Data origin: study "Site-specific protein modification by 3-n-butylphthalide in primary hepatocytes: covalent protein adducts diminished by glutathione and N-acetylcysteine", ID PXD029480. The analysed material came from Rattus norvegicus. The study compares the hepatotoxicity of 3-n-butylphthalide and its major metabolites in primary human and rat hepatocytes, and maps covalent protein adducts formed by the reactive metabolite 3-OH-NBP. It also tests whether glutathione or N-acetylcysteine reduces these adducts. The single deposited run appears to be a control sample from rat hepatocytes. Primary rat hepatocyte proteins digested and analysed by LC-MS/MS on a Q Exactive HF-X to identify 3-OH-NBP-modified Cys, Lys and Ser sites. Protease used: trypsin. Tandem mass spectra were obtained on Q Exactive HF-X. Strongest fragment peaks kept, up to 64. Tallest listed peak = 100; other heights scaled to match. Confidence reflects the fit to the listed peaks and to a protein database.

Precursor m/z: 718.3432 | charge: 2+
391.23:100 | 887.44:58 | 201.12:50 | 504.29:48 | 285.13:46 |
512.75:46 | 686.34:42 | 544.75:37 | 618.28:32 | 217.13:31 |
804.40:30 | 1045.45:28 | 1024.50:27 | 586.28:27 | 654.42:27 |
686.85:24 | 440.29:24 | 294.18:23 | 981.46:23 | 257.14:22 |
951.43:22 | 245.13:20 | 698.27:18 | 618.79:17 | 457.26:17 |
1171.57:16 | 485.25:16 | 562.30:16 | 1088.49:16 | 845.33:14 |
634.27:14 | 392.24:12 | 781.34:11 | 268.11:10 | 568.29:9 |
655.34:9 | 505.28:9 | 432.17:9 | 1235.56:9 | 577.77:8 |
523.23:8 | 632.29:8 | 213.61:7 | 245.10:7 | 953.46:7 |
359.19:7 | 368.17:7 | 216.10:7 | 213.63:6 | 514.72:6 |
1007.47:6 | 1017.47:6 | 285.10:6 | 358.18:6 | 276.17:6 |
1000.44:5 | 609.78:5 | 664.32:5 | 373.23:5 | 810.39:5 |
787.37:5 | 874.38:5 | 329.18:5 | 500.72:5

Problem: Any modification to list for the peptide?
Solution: Yes. Reportable: oxidation on M5.

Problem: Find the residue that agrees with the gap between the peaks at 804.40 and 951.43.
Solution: Gap: 147.03 | Match: methionine (M) with oxidation | Residue mass: 147.04

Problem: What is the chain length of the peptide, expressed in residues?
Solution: 12 residues.

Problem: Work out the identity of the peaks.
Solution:
y3: 391.23
y8-CH4SO: 887.44
b2: 201.12
y9-CH4SO++: 512.75
prec-CH4SO++: 686.34
y9++: 544.75
y10++: 618.28
y7: 804.40
b9: 1045.45
y9-CH4SO: 1024.50
y2: 294.18
y8: 951.43
y10-CH4SO: 1171.57
b4: 485.25
y5: 562.30
y9: 1088.49
b5-CH4SO: 568.29
y4: 505.28
internal-FHM[Oxidation]: 432.17
y10: 1235.56
b9++: 523.23
b5: 632.29
b9-NH3++: 514.72
y2-H2O: 276.17
y10-NH3++: 609.78
b7-CH4SO: 810.39
y7-NH3: 787.37
b7: 874.38

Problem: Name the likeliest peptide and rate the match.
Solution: TVFHM[Oxidation]NQGNPFK
Posterior probability: 0.99
Alternative assignments: -

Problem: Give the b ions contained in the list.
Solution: b2, b4, b5, b7 and b9.

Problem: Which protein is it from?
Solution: Glycine N-acyltransferase-like protein Keg1 (Keg1, Q9Z2Y0), residues 30 to 41; the same sequence is also encoded elsewhere (other genes: 2).

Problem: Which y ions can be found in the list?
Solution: y2, y3, y4, y5, y7, y8, y9 and y10.

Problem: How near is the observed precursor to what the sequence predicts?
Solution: The expected m/z is 718.3430, making the error +0.3 ppm.